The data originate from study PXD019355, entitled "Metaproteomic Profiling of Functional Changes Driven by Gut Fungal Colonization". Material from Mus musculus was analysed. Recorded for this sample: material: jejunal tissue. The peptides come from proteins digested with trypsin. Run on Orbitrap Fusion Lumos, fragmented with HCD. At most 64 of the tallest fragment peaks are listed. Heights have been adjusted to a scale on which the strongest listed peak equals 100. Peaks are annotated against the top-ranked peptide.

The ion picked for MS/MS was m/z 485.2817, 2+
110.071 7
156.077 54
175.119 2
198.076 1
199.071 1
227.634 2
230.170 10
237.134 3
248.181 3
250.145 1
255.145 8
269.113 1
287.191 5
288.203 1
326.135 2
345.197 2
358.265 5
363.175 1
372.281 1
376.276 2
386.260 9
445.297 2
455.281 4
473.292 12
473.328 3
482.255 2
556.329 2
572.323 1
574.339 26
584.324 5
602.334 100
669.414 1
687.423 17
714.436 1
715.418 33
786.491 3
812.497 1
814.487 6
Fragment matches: y1 +H (156.077) | y2 +V (255.145) | b1 +[TMT6plex]-G (287.191) | b2 +V (386.260) | b3 +S (473.292) | b4 +E (602.334) | b5 +I (715.418) | b6 +V (814.487) | y2-H2O (237.134) | b3-H2O (455.281) | b4-H2O (584.324) | a2 (358.265) | a3 (445.297) | a4 (574.339) | a5 (687.423) | a6 (786.491) | Imm-H (110.071) | whole tag (230.170)
Candidate sequences: {"[TMT6plex]-GVSEIVH": "99%"}
Elemental formula: C40[13C]4H73N10[15N]O13 | Monoisotopic mass: 968.5494 Da | Intensity explained: 91% | Cleavages seen: 6 of 6 | From protein: Fatty acid-binding protein, liver (Fabp1, P12710) | Protein positions: 37-43 | Measured neutral mass: 968.549 Da | Termini: one end was not made by the enzyme | Residues whose order the peaks leave open: none